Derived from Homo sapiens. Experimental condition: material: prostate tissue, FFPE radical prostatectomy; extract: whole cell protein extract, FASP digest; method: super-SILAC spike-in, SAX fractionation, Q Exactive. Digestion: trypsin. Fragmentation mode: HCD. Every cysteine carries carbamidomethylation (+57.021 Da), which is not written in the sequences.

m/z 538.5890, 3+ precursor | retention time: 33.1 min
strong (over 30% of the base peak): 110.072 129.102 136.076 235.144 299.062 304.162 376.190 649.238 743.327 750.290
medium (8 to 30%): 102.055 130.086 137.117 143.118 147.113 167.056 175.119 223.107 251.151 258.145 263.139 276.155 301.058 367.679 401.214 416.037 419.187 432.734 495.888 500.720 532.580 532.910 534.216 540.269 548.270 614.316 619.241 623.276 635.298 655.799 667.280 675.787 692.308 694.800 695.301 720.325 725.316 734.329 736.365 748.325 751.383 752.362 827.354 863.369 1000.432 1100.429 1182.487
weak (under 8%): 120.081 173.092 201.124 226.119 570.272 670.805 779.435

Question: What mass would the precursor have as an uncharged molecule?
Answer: Neutral mass: 1612.745 Da; formula: (m/z − 1.00728) × 3.

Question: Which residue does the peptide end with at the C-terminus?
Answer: Arginine (R).

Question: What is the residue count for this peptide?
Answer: 14 amino acid residues.

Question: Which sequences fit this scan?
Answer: KPSDSVHITN(+0.98)DDER
Assignment confidence: 99%

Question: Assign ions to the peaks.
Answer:
750.290  y(6)+
304.162  y(2)+
743.327  y(13)++
110.072  immonium H
376.190  b(7)++
649.238  y(5)+
863.369  y(7)+
614.316  b(6)+
251.151  internal HI
175.119  y(1)+
534.216  y(4)+
532.910  prec-NH3+++
1000.432  y(8)+
734.329  y(13)-H2O++
102.055  immonium E
695.301  y(12)++ isotope
500.720  y(8)++
623.276  internal PSDSVH
694.800  y(12)++
655.799  b(12)++
532.580  prec-H2O+++
720.325  b(13)++
419.187  y(3)+
495.888  y(13)+++
432.734  b(8)++
367.679  b(7)-NH3++